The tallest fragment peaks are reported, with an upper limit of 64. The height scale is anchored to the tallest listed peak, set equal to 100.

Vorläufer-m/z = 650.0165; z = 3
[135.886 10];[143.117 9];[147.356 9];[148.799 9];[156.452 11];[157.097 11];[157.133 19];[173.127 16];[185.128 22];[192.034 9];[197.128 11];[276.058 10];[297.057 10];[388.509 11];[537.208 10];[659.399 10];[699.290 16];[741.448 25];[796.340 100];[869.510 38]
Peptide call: ALVKTDIQIAVPSGC(cam)YGR [90%]
Modified residues: carbamidomethylation on C15
Cleavages seen: 5 of 17
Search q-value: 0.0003
Observed mass: 1947.028 Da
Stretches of unproven order: A1-L2, V3-I7, I9-V11, S13-R18
Fragment assignments: 157.133 = a2, 185.128 = b2, 197.128 = internal VP, 699.290 = y6, 741.448 = b7, 796.340 = y7, 869.510 = b8

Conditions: Source organism: Rattus rattus. Conditions of this sample: material: limb bone; extract: acid-insoluble guanidine hydrochloride extract. Enzyme used for proteolysis: trypsin. The instrument used was Q Exactive HF.